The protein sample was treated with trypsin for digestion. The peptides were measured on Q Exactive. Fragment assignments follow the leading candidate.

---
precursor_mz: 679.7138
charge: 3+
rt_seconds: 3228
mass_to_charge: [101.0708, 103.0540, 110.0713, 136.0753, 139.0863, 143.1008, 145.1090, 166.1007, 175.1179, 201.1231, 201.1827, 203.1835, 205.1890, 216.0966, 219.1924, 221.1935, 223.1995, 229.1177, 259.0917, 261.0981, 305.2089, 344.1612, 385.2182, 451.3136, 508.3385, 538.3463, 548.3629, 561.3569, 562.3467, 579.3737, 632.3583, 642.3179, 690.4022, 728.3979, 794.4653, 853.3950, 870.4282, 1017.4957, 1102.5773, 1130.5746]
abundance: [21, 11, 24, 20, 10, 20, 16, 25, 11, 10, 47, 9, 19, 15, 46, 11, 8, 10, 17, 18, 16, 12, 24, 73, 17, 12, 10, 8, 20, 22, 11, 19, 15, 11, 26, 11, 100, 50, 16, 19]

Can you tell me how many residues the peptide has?
The peptide is 14 residues long.

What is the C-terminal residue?
K = lysine.

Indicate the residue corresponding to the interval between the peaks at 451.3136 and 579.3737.
The match is glutamine (Q): gap 128.0601, residue mass 128.0586.

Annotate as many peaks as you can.
  451.3136 y1
  579.3737 y2
  794.4653 y4
  385.2182 b3
  642.3179 b5
  870.4282 b7
  1017.4957 b8
  1130.5746 b9
  562.3467 y2-NH3
  690.4022 y3-NH3
  853.3950 b7-NH3
  1102.5773 a9
  201.1231 int(LS)
  216.0966 int(SQ)
  229.1177 int(LD)
  101.0708 immonium Q
  305.2089 tag ion

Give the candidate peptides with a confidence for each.
RLDQELDFILSQQK[iTRAQ8plex] [0.99]

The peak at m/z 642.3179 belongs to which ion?
At m/z 642.3179 the ion is b5, which denotes the first 5 residues (RLDQE), charge 1+.

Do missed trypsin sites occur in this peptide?
1, namely after R1.

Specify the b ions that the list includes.
b3, b5, b7, b8 and b9.